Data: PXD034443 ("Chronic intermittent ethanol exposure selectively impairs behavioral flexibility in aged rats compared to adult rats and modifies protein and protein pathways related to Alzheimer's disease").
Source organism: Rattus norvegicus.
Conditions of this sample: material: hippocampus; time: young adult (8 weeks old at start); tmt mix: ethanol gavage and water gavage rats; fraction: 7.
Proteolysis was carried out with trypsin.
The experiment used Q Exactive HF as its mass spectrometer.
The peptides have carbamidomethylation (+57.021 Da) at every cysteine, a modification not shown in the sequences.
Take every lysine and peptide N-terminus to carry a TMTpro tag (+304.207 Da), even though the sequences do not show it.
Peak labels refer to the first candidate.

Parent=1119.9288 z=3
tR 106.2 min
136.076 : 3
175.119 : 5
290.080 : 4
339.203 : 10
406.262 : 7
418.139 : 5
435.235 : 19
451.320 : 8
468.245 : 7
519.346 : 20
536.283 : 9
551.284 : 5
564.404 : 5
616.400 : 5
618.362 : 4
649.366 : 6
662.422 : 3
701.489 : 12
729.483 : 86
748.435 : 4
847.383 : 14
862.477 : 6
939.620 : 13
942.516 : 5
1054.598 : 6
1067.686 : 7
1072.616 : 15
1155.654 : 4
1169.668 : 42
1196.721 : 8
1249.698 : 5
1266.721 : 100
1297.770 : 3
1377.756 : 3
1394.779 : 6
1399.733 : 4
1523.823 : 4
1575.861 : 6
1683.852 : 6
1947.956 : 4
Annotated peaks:
175.119	y1 +R
435.235	y3 +PY
536.283	y4 +T
649.366	y5 +L
748.435	y6 +V
862.477	y7 +N
1072.616	y9 +PL
1169.668	y10 +P
1266.721	y11 +P
1394.779	y12 +Q
1523.823	y13 +E
1683.852	y14 +C
406.262	b1 +T
519.346	b2 +L
616.400	b3 +P
729.483	b4 +I
939.620	b6 +PL
1067.686	b7 +Q
1196.721	b8 +E
1297.770	b9 +T
1575.861	b11 +YD
1054.598	y9-18
1249.698	y11-17
1377.756	y12-17
701.489	a4
290.080	int. CE
339.203	int. PLQ
418.139	int. CEQ
468.245	int. PLQE
618.362	int. PPPLNV
136.076	immonium Y
Possible identities:
1) TLPIPLQETYDVCEQPPPLNVLTPYR: high, 99%
Modified residues: only the fixed ones; Precursor mass error: -0.2 ppm; Matched intensity: 89%; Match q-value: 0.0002; From protein: Actin-binding protein WASF1 (Wasf1, Q5BJU7); Location: 116-141; Observed mass: 3356.765 Da; Order not shown by the fragments: P5-L6, Y10-D11, P18-L19, P24-Y25